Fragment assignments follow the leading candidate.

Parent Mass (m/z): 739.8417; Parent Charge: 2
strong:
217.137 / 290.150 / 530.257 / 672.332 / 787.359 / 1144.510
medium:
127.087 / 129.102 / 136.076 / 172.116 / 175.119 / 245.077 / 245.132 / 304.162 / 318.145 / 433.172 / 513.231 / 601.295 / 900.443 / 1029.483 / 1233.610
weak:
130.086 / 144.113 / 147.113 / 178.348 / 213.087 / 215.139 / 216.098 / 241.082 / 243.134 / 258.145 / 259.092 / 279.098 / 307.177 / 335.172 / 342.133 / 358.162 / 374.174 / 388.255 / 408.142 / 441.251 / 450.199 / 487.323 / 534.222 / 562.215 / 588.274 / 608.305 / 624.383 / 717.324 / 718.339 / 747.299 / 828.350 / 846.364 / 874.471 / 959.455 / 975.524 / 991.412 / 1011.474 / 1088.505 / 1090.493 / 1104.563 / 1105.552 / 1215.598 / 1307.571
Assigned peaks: y1 175.119, y2 304.162, y4 530.257, y5 601.295, y6 672.332, y7 787.359, y8 900.443, y9 1029.483, y10 1144.510, y11 1307.571, b2 335.172, b3 450.199, y4-NH3 513.231, y9-H2O 1011.474, b2-NH3 318.145, b3-NH3 433.172, b4-NH3 562.215, a1 144.113, a2 307.177, internal EI-CO 215.139, internal EE-H2O 241.082, internal EI 243.134, internal DE 245.077, internal EE 259.092, internal YD 279.098, internal DEI 358.162, internal YDE 408.142, immonium Y 136.076
Best match: [Carbamyl]-KYDEIDAAPEER
P(correct): 50%
Could also be: K[Carbamyl]YDEIDAAPEER (40%)
Too few site-determining ions to place the modification firmly.
Precursor neutral mass: 1477.669 Da

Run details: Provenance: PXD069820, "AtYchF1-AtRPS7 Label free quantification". Biological source: Arabidopsis thaliana. Total protein from 11-day-old whole seedlings, chloroform-methanol precipitation, urea lysis, DTT/iodoacetamide, overnight tryptic digestion, C18 desalting; label-free LC-MS/MS on an Orbitrap Fusion Lumos. Experimental condition: material: whole seedlings; time: 11 days old. Proteins were digested with trypsin. Instrument = Orbitrap Fusion Lumos; fragmentation = HCD.